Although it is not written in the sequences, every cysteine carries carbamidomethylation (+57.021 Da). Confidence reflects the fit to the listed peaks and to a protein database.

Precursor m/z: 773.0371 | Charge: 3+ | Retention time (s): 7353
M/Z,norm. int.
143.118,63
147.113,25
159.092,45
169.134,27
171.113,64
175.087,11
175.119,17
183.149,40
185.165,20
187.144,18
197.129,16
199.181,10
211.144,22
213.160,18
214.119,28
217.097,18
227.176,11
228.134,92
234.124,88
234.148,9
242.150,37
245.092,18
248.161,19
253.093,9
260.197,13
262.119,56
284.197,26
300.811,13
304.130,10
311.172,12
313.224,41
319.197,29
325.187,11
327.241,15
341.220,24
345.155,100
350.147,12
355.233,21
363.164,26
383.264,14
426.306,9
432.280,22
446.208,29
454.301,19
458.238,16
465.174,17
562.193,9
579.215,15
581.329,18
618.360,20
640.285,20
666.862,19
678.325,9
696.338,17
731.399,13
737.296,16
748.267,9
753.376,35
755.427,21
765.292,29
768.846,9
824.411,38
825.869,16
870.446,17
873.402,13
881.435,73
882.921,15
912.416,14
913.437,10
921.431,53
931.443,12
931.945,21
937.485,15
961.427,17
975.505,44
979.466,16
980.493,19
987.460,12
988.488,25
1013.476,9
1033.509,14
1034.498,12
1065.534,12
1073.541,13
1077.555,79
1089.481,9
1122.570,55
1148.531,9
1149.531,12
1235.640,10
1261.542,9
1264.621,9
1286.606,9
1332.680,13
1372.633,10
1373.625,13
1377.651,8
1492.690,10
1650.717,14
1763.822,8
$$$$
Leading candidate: NFTIPDHDNWPVGAGDSSFIK
Match confidence: 0.99
Close rivals: n/a
Mods: none | Chemical formula: C105H149N27O33 | Theoretical neutral mass: 2316.0811 Da | Error: +3.6 ppm | Intensity explained: 35% | Backbone bonds with an ion: 13 of 20 | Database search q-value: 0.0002 | Organism: Rattus norvegicus | Residues the ladder does not order: N1-F2, P5-H7, D8-W10, G15-D16, S18-F19
Fragment assignments: y1 147.113; y2 260.197; y5 581.329; y7 753.376; y8 824.411; y9 881.435; y10 980.493; y11 1077.555; y14 1492.690; y17(2+) 921.431; b2 262.119; b3 363.164; b17(2+) 912.416; b2-NH3 245.092; b3-H2O 345.155; b4-H2O 458.238; a2 234.124; PVGA internal 325.187; PDH internal 350.147; PDHD internal 465.174; PDHDN internal 579.215; PDHDNW internal 765.292; Imm-W 159.092
Looks chimeric with: VAGLLVLNYSHDYNHWLATK/3 at m/z 772.07, with b2 171.113; b3 228.134; y2 248.161; y3 319.197; b4 341.220; y4 432.280; b5 454.301; y5 618.360

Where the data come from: The sample comes from Rattus norvegicus. Recorded for this sample: strain: Sprague-Dawley; material: liver; treatment: none (standard diet alone); dose: 0 mg/kg body weight; medium: standard diet; time: 12 weeks. The digestion used trypsin. The measurements used Q Exactive as the mass spectrometer and HCD for fragmentation.